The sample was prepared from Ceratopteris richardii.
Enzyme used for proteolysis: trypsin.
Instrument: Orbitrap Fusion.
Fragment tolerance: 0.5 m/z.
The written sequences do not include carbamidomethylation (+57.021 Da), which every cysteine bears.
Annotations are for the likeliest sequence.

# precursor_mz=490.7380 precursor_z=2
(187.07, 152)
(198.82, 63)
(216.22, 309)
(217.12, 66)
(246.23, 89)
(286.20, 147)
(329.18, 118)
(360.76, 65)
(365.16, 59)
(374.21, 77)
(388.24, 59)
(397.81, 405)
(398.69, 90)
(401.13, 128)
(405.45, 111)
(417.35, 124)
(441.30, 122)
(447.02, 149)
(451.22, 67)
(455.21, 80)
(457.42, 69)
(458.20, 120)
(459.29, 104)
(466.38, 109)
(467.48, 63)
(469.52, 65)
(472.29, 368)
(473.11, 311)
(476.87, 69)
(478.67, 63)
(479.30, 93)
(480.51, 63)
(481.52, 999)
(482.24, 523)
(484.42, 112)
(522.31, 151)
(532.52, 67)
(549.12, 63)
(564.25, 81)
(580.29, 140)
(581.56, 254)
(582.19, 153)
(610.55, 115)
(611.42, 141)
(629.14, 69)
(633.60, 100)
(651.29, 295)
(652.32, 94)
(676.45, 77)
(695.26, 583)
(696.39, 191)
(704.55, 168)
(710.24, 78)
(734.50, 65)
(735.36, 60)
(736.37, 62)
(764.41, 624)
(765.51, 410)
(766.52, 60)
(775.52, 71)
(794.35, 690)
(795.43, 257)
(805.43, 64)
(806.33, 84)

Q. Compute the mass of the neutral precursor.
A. By the relation M = (m/z − 1.00728) × 2, M is 979.461 Da.

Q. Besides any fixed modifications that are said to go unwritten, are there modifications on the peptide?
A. None to report.

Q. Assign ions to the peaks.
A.
y3 +ELR	417.35
y4 +Y	580.29
y5 +D	695.26
y6 +V	794.35
y6++	397.81
b2 +GE	187.07
b3 +V	286.20
b4 +D	401.13
b5 +Y	564.25
b7 +EL	806.33
precursor-H2O++	481.52
y5 isotope	696.39
y6 isotope	795.43

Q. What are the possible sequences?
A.
- GEVDYELR (prob. 98%)

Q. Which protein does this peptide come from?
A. Mitochondrial glycoprotein (KP509_10G002400, A0A8T2TXS9), residues 68 to 75.

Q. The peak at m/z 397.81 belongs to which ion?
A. Peak at m/z 397.81, assigned y6++: the last 6 residues (VDYELR), charge 2+.